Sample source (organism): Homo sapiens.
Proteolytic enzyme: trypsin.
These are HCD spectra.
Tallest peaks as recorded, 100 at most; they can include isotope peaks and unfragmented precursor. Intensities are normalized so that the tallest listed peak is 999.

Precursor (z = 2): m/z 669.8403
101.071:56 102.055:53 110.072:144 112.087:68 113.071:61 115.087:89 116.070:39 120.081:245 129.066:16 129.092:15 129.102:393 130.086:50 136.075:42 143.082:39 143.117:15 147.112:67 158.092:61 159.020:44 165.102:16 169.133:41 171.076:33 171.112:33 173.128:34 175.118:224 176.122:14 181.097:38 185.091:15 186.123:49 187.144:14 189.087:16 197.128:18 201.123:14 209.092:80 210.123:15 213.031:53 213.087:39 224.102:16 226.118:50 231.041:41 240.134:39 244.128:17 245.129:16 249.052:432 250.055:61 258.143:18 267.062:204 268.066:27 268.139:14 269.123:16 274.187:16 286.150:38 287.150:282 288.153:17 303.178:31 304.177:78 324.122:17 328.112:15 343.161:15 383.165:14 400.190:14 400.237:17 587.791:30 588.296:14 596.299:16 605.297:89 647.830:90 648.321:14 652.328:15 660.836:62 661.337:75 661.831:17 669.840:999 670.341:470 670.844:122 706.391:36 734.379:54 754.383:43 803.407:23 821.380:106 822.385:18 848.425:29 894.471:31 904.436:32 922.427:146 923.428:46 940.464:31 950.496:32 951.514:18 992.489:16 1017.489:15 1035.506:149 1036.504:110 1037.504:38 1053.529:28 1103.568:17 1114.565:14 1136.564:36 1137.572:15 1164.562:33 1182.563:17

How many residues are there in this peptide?
It has 11 residues.

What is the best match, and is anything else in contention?
FRLTSESTNQR
Probability: 0.99

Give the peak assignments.
precursor 2+	669.840
precursor 2+ isotope	670.341
b2-NH3	287.150
Imm-F	120.081
y1	175.118
y9	1035.506
y8	922.427
precursor 2+ 2nd isotope	670.844
y9 isotope	1036.504
y7	821.380
y5	605.297
b2	304.177
precursor-NH3 2+	661.337
Imm-R-NH3	112.087
precursor-H2O 2+	660.836
y1-NH3	158.092
Imm-Q	101.071
b6	734.379
Imm-E	102.055
y8 isotope	923.428
y9 2nd isotope	1037.504
y2-NH3	286.150
a6	706.391
a10	1136.564
b10	1164.562
b8-H2O	904.436
y2	303.178
y10-NH3 2+	587.791
b7-H2O	803.407
y7 isotope	822.385
b3-NH3	400.237
b2-NH3 isotope	288.153
y10 2+	596.299
y9-H2O	1017.489
a10 isotope	1137.572
y1 isotope	176.122
y10-NH3 2+ isotope	588.296
y3-NH3	400.190